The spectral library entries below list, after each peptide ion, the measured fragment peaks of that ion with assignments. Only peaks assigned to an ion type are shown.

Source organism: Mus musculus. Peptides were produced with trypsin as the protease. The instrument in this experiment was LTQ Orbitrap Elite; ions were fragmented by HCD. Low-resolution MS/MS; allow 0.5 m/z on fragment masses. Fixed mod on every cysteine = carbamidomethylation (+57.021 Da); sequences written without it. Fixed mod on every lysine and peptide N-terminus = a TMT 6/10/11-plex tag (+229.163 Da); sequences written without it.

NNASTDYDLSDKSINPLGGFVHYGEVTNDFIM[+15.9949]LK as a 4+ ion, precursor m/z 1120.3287
110.07 (1.000) <immonium H>
120.08 (0.295) <immonium F>
344.22 (0.135) <b1+>
376.28 (0.401) <y1+>
458.27 (0.214) <b2+>
489.37 (0.287) <y2+>
832.44 (0.341) <b6+>
892.00 (0.126) <b12++>
935.53 (0.167) <b13++ or b22+++>
992.07 (0.261) <b14++>
995.52 (0.136) <b7+>
1049.10 (0.551) <b15++>
1097.92 (0.124) <b16++>
1110.57 (0.293) <b8+>
1154.16 (0.140) <b17++>
1211.23 (0.215) <b19++>
1223.67 (0.133) <b9+>
1284.78 (0.192) <b20++>
1334.32 (0.206) <b21++>
Match confidence: 98%

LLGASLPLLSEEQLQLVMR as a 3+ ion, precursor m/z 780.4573
175.12 (0.248) <y1+>
289.13 (0.101) <y2-NH3+>
306.16 (0.181) <y2+>
343.25 (0.216) <b1+>
405.24 (0.089) <y3+>
456.34 (0.197) <b2+>
513.37 (0.126) <b3+>
518.32 (0.155) <y4+>
556.41 (0.106) <a4+>
584.40 (0.329) <b4+>
643.46 (0.151) <a5+>
646.39 (0.161) <y5+>
653.42 (0.358) <b5-H2O+ or b11-H2O++>
671.46 (1.000) <b5+>
672.46 (0.178) <b5+ M+1>
756.55 (0.136) <a6+>
759.49 (0.170) <y6+>
766.54 (0.174) <b6-H2O+>
784.55 (0.780) <b6+>
785.55 (0.163) <b6+ M+1>
887.56 (0.179) <y7+>
994.71 (0.170) <b8+>
1016.62 (0.198) <y8+>
1232.73 (0.409) <y10+>
1233.74 (0.098) <y10+ M+1>
1345.83 (0.114) <y11+>
1346.85 (0.104) <y11+ M+1>
Match confidence: 99%

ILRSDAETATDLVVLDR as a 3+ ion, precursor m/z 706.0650
158.09 (0.130) <y1-NH3+>
175.12 (0.929) <y1+>
273.12 (0.225) <y2-NH3+>
290.15 (0.127) <y2+>
343.26 (0.147) <b1+>
386.21 (0.133) <y3-NH3+>
403.24 (0.145) <y3+>
407.75 (0.543) <b5++>
502.30 (0.236) <y4+>
507.79 (0.170) <b7++>
558.32 (0.195) <b8++>
593.84 (0.167) <b9++>
601.37 (0.281) <y5+>
701.90 (1.000) <b11++>
714.48 (0.485) <y6+>
715.46 (0.190) <y6+ M+1>
758.45 (0.227) <b12++>
797.51 (0.273) <b5-NH3+>
807.99 (0.110) <b13++>
829.52 (0.192) <y7+>
830.51 (0.120) <y7+ M+1>
868.55 (0.114) <b6-NH3+>
930.57 (0.286) <y8+>
1001.62 (0.167) <y9+>
1102.69 (0.150) <y10+>
1302.80 (0.126) <y12+>
1402.86 (0.162) <b11+>
1403.87 (0.120) <b11+ M+1>
Match confidence: 99%